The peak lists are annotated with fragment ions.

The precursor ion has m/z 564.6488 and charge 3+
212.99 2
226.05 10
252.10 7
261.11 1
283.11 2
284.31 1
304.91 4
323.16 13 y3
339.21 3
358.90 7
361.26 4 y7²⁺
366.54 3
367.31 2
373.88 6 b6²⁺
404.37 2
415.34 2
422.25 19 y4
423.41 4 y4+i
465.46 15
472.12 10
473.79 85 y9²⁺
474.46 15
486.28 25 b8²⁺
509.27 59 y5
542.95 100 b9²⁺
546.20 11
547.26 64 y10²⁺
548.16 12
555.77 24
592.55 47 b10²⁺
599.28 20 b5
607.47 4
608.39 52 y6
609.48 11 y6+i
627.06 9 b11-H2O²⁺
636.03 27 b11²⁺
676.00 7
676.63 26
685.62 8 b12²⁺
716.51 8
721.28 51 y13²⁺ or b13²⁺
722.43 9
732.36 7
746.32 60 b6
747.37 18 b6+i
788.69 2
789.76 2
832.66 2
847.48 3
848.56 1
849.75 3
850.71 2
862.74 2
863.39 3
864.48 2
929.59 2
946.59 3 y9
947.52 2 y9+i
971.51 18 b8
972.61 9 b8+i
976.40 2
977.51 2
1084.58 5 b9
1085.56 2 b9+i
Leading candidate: HNIAYFPQIVSVAAR(+6)
Assignment confidence: 0.99
Elemental formula: C72[13C]6H120N22O20 | Monoisotopic mass: 1690.9251 Da | Error: -0.3 ppm | Explained intensity: 76% | Backbone bonds with an ion: 7 of 14 | Protein match: Isochorismatase domain-containing protein 2 (ISOC2, Q96AB3) | Residues: 29-43 | Organism: Homo sapiens | Precursor neutral mass: 1690.925 Da | Order taken from the database: H1-Y5, P7-Q8, A13-R15

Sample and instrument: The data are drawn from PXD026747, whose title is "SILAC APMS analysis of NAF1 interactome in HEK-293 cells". The origin of the sample is Homo sapiens. The sample: strain: Flp-In T-REx 293; material: cells; time: 3 h induction. Protein cleavage by trypsin. MS used: LTQ Orbitrap Elite. MS2 resolution: low (0.5 m/z tolerance).